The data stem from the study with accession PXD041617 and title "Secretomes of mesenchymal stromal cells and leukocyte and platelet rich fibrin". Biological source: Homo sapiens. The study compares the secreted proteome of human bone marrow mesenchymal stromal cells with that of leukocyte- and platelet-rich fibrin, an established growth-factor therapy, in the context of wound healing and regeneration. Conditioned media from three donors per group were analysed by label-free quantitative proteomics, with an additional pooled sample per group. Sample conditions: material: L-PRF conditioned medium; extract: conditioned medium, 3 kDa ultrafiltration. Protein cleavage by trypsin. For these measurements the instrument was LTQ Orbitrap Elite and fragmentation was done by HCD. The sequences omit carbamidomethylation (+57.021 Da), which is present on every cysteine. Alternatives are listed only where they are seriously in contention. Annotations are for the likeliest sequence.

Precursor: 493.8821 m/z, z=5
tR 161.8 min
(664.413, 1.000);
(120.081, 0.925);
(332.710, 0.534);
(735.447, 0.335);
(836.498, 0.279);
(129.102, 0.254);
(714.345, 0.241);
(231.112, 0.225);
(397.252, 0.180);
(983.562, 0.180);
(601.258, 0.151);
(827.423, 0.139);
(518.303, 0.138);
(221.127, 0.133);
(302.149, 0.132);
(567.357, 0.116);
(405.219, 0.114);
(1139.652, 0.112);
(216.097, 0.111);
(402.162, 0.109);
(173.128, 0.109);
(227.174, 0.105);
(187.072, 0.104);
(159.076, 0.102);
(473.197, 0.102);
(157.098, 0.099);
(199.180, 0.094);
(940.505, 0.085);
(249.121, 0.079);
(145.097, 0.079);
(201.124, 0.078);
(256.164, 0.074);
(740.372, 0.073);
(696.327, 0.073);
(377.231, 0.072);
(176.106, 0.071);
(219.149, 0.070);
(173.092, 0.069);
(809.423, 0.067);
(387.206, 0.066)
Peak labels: 397.252: y3 +HLK, 567.357: y5 +GL, 664.413: y6 +P, 332.710: y6++, 735.447: y7 +A, 836.498: y8 +T, 983.562: y9 +F, 1139.652: y11 +GV, 187.072: b2 +AD, 402.162: b4 +SQ, 473.197: b5 +A, 601.258: b6 +Q, 714.345: b7 +L, 827.423: b8 +L, 940.505: b9 +L, 129.102: y1-H2O, 696.327: b7-H2O, 809.423: b8-H2O, 159.076: a2, 145.097: internal TA-CO, 157.098: internal VG, 173.092: internal TA, 173.128: internal LS-CO, 199.180: internal LL-CO, 201.124: internal LS, 216.097: internal SQ, 221.127: internal FT-CO, 227.174: internal LL, 231.112: internal FT-H2O, 249.121: internal FT, 256.164: internal VVG, 120.081: F immonium
Best candidate: ADSQAQLLLSTVVGVFTAPGLHLK
ID confidence: 99%
Modifications: none; Elemental formula: C112H185N29O33; Monoisotopic mass: 2464.3690 Da; Precursor error: +2.1 ppm; Matched intensity: 90%; Bonds covered: 14 of 23; Organism: Homo sapiens; Observed mass: 2464.374 Da; Order taken from the database: A1-D2, S3-Q4, S10-V13, G14-V15, G20-L21, H22-K24